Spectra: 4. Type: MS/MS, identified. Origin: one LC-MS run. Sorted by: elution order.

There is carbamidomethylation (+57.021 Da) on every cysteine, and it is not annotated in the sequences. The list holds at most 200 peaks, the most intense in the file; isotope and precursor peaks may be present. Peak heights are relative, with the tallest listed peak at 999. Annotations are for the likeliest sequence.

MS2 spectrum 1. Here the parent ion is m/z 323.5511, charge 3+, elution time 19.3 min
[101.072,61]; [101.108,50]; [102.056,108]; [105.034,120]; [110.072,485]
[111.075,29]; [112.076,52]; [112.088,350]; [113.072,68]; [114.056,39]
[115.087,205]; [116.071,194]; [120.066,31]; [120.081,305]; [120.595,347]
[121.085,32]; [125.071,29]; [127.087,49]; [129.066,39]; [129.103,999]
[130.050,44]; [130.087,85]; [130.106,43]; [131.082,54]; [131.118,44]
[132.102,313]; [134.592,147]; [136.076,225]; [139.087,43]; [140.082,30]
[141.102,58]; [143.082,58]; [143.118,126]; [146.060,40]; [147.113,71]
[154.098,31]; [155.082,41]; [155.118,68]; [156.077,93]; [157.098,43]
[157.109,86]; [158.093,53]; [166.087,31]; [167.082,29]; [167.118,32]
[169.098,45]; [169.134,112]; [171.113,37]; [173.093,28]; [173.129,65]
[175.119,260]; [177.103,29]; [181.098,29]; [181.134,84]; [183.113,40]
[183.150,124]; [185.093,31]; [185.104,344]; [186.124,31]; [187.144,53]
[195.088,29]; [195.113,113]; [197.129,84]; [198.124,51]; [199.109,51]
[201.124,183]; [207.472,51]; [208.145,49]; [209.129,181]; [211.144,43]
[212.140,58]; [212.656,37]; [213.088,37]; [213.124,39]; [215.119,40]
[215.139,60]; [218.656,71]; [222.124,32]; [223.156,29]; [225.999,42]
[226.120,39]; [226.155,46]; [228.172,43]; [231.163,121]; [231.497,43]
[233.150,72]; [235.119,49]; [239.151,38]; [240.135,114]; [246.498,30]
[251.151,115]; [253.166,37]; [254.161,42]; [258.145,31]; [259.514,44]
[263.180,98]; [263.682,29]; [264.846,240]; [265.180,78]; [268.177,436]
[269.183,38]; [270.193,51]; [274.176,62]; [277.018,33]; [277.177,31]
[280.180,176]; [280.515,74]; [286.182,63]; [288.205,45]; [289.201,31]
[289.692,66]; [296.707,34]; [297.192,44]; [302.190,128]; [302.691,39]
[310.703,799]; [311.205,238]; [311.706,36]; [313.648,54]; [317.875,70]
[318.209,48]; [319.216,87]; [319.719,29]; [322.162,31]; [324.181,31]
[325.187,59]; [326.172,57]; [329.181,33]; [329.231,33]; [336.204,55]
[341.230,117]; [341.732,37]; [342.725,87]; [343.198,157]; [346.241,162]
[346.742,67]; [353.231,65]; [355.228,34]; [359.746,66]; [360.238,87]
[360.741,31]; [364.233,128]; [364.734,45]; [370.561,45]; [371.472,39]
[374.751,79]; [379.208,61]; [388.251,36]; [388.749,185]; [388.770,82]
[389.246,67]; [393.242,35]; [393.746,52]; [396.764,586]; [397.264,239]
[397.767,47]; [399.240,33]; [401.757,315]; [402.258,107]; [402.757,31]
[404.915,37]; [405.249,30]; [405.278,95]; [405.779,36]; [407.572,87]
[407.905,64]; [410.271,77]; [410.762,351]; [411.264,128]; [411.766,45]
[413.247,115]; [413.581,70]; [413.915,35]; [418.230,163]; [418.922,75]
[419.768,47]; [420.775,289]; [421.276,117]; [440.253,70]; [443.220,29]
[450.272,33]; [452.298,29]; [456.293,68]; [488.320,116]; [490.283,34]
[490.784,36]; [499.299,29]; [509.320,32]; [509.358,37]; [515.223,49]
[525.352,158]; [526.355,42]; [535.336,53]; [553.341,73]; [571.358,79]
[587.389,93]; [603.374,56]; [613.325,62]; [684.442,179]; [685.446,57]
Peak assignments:
  132.102 y1
  233.150 y2
  488.320 y4
  587.389 y5
  684.442 y6
  342.725 y6²⁺
  420.775 y7²⁺
  319.216 b5²⁺
  215.139 y2-H2O
  268.177 b2-NH3
  134.592 b2-NH3²⁺
  310.703 b5-NH3²⁺
  359.746 b6-H2O²⁺
  360.238 b6-NH3²⁺
  410.271 b7-H2O²⁺
  410.762 b7-NH3²⁺
  101.108 a1
  317.875 precursor-NH3³⁺
  353.231 int. RPV
  452.298 int. PVRV
  456.293 int. VRVT
  112.088 imm(R-NH3)
  269.183 b2-NH3 iso1
  311.205 b5-NH3²⁺ iso1
  311.706 b5-NH3²⁺ iso2
  318.209 precursor-NH3³⁺ iso1
  319.719 b5²⁺ iso1
  360.741 b6-NH3²⁺ iso1
  411.264 b7-NH3²⁺ iso1
  411.766 b7-NH3²⁺ iso2
  421.276 y7²⁺ iso1
  685.446 y6 iso1
Shortlist:
#1 KRPVRVTL (confidence 0.99)
PTMs: none; Formula: C43H81N15O10; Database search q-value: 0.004; Neutral mass: 967.631 Da

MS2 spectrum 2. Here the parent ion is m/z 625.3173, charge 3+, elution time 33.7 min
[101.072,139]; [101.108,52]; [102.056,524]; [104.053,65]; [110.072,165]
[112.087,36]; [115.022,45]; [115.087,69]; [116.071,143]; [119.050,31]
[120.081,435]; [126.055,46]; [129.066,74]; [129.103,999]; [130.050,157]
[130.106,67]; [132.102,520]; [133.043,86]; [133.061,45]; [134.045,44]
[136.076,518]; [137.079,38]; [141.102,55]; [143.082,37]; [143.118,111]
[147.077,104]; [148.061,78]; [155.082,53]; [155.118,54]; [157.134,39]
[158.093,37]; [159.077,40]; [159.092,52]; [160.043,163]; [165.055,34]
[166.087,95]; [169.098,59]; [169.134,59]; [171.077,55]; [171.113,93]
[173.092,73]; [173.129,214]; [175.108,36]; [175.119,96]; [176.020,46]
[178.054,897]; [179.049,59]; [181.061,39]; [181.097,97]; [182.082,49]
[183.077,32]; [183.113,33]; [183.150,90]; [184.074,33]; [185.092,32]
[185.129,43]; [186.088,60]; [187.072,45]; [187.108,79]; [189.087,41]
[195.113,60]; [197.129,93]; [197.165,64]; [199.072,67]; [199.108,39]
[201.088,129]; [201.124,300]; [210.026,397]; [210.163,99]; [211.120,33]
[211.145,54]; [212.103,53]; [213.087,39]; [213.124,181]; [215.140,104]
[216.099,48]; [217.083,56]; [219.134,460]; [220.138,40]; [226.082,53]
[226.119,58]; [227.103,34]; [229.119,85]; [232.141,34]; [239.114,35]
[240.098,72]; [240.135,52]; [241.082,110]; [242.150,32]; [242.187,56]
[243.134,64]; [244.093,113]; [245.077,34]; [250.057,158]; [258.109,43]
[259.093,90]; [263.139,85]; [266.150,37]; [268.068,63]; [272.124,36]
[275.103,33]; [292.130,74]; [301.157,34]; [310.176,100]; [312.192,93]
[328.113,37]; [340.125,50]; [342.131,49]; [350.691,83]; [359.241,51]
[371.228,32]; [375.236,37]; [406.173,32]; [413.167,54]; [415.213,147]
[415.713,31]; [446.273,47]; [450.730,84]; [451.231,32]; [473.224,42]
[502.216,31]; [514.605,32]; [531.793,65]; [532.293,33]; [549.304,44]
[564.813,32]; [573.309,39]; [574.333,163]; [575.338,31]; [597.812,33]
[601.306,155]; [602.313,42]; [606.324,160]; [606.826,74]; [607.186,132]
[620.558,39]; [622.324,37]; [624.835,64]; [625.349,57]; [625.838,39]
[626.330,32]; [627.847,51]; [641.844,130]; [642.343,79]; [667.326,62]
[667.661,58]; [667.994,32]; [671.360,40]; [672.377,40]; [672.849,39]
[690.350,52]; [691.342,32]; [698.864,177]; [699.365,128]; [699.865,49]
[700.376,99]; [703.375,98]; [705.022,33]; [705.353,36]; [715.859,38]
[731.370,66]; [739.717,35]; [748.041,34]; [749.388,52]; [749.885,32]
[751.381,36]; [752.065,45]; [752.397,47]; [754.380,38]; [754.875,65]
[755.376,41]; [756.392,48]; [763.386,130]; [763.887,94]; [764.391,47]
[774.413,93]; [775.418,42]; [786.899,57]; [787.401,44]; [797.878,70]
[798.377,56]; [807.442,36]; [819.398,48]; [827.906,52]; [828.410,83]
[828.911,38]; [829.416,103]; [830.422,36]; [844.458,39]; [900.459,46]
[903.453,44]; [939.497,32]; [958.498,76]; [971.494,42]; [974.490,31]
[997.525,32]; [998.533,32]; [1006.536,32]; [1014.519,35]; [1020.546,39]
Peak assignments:
  132.102 y1
  219.134 y2
  242.187 b2
  371.228 b3
  998.533 b8
  549.304 b9²⁺
  606.324 b10²⁺
  641.844 b11²⁺
  698.864 b12²⁺
  763.386 b13²⁺
  827.906 b14²⁺
  201.124 y2-H2O
  597.812 b10-NH3²⁺
  690.350 b12-NH3²⁺
  754.380 b13-H2O²⁺
  754.875 b13-NH3²⁺
  819.398 b14-NH3²⁺
  101.108 a1
  102.056 imm(E)
  112.087 imm(R-NH3)
  220.138 y2 iso1
  606.826 b10²⁺ iso1
  642.343 b11²⁺ iso1
  699.365 b12²⁺ iso1
  699.865 b12²⁺ iso2
  755.376 b13-NH3²⁺ iso1
  763.887 b13²⁺ iso1
  764.391 b13²⁺ iso2
  828.410 b14²⁺ iso1
  828.911 b14²⁺ iso2
Shortlist:
#1 KLENELRDVNANEESL picked at isotope +1 (confidence 0.90)
PTMs: none; Formula: C77H129N23O31; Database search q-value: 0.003; Neutral mass: 1872.930 Da (M+1 peak)

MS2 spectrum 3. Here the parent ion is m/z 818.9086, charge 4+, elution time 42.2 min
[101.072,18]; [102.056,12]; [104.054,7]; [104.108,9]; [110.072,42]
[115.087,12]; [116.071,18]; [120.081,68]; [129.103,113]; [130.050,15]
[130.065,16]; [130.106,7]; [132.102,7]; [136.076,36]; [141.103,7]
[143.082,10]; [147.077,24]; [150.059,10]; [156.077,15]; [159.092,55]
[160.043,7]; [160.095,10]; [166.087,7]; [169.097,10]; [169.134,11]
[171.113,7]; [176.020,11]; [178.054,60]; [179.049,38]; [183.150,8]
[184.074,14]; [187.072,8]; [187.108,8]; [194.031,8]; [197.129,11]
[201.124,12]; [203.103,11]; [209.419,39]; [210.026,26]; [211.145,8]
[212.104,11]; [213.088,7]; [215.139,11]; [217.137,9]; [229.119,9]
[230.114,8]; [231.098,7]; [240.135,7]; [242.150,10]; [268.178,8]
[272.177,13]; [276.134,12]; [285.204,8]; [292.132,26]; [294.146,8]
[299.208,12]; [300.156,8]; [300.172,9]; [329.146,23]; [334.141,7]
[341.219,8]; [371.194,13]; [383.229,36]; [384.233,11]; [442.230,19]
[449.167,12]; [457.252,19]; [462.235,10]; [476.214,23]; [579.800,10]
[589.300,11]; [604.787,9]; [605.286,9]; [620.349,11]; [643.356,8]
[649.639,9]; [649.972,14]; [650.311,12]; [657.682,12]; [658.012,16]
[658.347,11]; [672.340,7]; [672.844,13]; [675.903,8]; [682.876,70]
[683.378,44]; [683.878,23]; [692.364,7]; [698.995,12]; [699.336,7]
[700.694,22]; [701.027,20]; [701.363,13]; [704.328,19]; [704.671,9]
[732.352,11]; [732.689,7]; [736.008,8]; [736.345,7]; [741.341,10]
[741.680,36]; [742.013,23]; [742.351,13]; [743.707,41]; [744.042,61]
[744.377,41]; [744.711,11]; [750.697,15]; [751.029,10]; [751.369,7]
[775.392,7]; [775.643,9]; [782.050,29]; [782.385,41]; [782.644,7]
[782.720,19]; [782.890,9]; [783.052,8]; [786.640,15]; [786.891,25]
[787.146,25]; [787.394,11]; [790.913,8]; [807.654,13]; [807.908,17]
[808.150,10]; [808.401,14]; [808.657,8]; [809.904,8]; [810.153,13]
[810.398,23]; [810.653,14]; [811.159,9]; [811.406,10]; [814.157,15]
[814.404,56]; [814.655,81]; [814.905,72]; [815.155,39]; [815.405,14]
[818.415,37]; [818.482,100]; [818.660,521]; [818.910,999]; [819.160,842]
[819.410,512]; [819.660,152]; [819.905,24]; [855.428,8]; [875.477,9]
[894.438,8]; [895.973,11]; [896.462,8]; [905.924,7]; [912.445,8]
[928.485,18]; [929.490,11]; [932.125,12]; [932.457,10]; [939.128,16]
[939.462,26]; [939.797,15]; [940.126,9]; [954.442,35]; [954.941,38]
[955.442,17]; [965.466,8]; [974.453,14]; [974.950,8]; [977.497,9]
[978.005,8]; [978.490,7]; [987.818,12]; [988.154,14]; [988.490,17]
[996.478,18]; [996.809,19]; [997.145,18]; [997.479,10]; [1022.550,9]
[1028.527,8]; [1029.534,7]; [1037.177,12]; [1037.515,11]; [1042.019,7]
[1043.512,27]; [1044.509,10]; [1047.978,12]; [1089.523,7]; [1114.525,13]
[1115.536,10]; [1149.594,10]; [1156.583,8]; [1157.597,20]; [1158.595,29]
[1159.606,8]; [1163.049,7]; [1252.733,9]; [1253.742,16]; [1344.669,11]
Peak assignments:
  147.077 y1
  294.146 y2
  462.235 y4
  875.477 y8
  1022.550 y9
  682.876 y12²⁺
  790.913 y14²⁺
  657.682 y17³⁺
  700.694 y18³⁺
  743.707 y19³⁺
  782.050 y20³⁺
  939.128 y25³⁺
  996.478 y27³⁺
  786.640 y28⁴⁺
  285.204 b2
  457.252 b4
  643.356 b6
  928.485 b9
  1043.512 b10
  954.442 b17²⁺
  750.697 b20³⁺
  130.050 y1-NH3
  276.134 y2-H2O
  895.973 y16-NH3²⁺
  977.497 y17-NH3²⁺
  1042.019 y18-NH3²⁺
  268.178 b2-NH3
  814.157 precursor-H2O⁴⁺
  814.404 precursor-NH3⁴⁺
  818.660 precursor⁴⁺
  101.072 imm(Q)
  102.056 imm(E)
  120.081 imm(F)
  136.076 imm(Y)
  658.012 y17³⁺ iso1
  658.347 y17³⁺ iso2
  683.378 y12²⁺ iso1
  683.878 y12²⁺ iso2
  701.027 y18³⁺ iso1
  701.363 y18³⁺ iso2
  744.042 y19³⁺ iso1
  744.377 y19³⁺ iso2
  744.711 y19³⁺ iso3
  751.029 b20³⁺ iso1
  751.369 b20³⁺ iso2
  782.385 y20³⁺ iso1
  782.720 y20³⁺ iso2
  783.052 y20³⁺ iso3
  786.891 y28⁴⁺ iso1
  787.146 y28⁴⁺ iso2
  787.394 y28⁴⁺ iso3
  814.655 precursor-NH3⁴⁺ iso1
  814.905 precursor-NH3⁴⁺ iso2
  815.155 precursor-NH3⁴⁺ iso3
  818.910 precursor⁴⁺ iso1
  819.160 precursor⁴⁺ iso2
  819.410 precursor⁴⁺ iso3
  929.490 b9 iso1
  939.462 y25³⁺ iso1
  939.797 y25³⁺ iso2
  940.126 y25³⁺ iso3
  954.941 b17²⁺ iso1
  955.442 b17²⁺ iso2
  978.005 y17-NH3²⁺ iso1
  996.809 y27³⁺ iso1
  997.145 y27³⁺ iso2
  997.479 y27³⁺ iso3
  1044.509 b10 iso1
Shortlist:
#1 KRGDSVVADDEEYARTDVSRFGSLRPAFQ picked at isotope +1 (confidence 0.90)
PTMs: none; Formula: C140H219N43O48; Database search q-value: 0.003; Neutral mass: 3271.605 Da (M+1 peak)

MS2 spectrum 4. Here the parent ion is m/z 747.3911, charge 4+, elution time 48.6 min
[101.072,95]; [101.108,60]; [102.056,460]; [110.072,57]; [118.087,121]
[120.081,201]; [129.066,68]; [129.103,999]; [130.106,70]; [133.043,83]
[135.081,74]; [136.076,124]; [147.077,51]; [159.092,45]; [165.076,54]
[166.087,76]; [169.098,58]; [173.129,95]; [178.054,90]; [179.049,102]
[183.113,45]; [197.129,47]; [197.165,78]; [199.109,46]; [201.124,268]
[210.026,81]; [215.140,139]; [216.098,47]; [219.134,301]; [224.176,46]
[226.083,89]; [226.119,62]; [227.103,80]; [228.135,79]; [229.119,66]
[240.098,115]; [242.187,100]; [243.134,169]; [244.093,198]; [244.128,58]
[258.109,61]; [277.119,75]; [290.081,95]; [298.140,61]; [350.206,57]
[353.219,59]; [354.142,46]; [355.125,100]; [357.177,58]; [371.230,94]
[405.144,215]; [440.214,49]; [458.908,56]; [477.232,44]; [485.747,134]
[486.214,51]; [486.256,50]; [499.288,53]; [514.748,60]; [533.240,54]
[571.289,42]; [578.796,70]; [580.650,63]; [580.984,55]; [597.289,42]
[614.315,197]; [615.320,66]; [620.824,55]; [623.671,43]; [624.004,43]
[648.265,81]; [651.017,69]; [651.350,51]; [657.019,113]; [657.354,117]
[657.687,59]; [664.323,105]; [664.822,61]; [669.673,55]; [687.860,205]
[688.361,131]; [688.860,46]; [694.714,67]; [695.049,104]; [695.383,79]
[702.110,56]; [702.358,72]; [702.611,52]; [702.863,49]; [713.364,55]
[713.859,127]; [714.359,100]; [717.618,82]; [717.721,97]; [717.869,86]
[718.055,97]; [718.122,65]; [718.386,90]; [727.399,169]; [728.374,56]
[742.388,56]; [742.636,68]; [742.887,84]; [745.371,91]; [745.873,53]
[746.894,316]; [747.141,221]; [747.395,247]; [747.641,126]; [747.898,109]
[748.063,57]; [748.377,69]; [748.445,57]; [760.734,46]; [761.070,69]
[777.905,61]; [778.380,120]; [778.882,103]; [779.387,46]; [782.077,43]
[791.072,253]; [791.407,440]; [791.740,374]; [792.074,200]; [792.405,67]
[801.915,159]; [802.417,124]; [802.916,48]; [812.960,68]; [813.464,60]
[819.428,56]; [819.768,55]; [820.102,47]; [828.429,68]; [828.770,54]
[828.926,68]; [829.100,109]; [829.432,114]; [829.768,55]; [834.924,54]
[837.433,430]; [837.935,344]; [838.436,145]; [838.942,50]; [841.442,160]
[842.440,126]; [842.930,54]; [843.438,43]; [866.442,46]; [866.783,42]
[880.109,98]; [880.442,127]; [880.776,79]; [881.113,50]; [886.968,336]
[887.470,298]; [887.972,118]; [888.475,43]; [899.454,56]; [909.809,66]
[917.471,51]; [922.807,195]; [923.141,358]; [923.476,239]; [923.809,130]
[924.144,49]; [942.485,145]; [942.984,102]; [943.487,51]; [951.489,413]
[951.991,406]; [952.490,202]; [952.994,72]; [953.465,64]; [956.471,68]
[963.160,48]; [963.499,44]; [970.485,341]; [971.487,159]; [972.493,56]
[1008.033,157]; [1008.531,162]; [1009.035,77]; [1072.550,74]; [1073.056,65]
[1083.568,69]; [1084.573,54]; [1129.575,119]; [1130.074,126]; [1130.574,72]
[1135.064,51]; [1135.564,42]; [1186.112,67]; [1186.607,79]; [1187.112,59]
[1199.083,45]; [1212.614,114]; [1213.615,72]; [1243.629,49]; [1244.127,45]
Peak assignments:
  118.087 y1
  219.134 y2
  687.860 y13²⁺
  458.908 y13³⁺
  745.371 y14²⁺
  801.915 y15²⁺
  837.433 y16²⁺
  886.968 y17²⁺
  951.489 y18²⁺
  1008.033 y19²⁺
  1072.550 y20²⁺
  1129.575 y21²⁺
  1186.112 y22²⁺
  791.072 y22³⁺
  1243.629 y23²⁺
  242.187 b2
  371.230 b3
  499.288 b4
  614.315 b5
  727.399 b6
  841.442 b7
  970.485 b8
  485.747 b8²⁺
  1083.568 b9
  1212.614 b10
  880.109 b24³⁺
  922.807 b25³⁺
  201.124 y2-H2O
  828.429 y16-H2O²⁺
  942.485 y18-H2O²⁺
  224.176 b2-H2O
  353.219 b3-H2O
  597.289 b5-NH3
  953.465 b8-NH3
  477.232 b8-NH3²⁺
  101.108 a1
  742.388 precursor-H2O⁴⁺
  742.636 precursor-NH3⁴⁺
  746.894 precursor⁴⁺
  215.140 int. LE-CO
  216.098 int. QD-CO
  228.135 int. IN
  229.119 int. DI
  240.098 int. EQ-H2O
  243.134 int. LE
  244.093 int. QD
  244.128 int. DK
  258.109 int. EQ
  357.177 int. QDI
  101.072 imm(Q)
  102.056 imm(E)
  615.320 b5 iso1
  688.361 y13²⁺ iso1
  688.860 y13²⁺ iso2
  742.887 precursor-NH3⁴⁺ iso1
  745.873 y14²⁺ iso1
  747.141 precursor⁴⁺ iso1
  747.395 precursor⁴⁺ iso2
  747.641 precursor⁴⁺ iso3
  791.407 y22³⁺ iso1
  791.740 y22³⁺ iso2
  792.074 y22³⁺ iso3
  802.417 y15²⁺ iso1
  802.916 y15²⁺ iso2
  828.926 y16-H2O²⁺ iso1
  829.432 y16-H2O²⁺ iso2
  837.935 y16²⁺ iso1
  838.436 y16²⁺ iso2
  838.942 y16²⁺ iso3
  842.440 b7 iso1
  843.438 b7 iso2
  880.442 b24³⁺ iso1
  880.776 b24³⁺ iso2
  881.113 b24³⁺ iso3
  887.470 y17²⁺ iso1
  887.972 y17²⁺ iso2
  888.475 y17²⁺ iso3
  923.141 b25³⁺ iso1
  923.476 b25³⁺ iso2
  923.809 b25³⁺ iso3
  942.984 y18-H2O²⁺ iso1
  943.487 y18-H2O²⁺ iso2
  951.991 y18²⁺ iso1
  952.490 y18²⁺ iso2
  952.994 y18²⁺ iso3
  971.487 b8 iso1
  972.493 b8 iso2
  1008.531 y19²⁺ iso1
  1009.035 y19²⁺ iso2
  1073.056 y20²⁺ iso1
  1084.573 b9 iso1
  1130.074 y21²⁺ iso1
  1130.574 y21²⁺ iso2
  1186.607 y22²⁺ iso1
  1187.112 y22²⁺ iso2
  1213.615 b10 iso1
  1244.127 y23²⁺ iso1
Shortlist:
#1 KLEQDINELEVALDSANRARADADKTV picked at isotope +2 (confidence 0.99)
PTMs: none; Formula: C124H210N38O47; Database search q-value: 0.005; Neutral mass: 2985.535 Da (M+2 peak)

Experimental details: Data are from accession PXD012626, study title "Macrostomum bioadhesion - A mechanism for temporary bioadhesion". The origin of the sample is Macrostomum lignano. Conditions of this sample: strain: DV1; material: tail tissue; extract: deglycosylated. Proteolytic enzyme: Lys-N. The mass spectrometer used was Q Exactive, with HCD as the fragmentation method.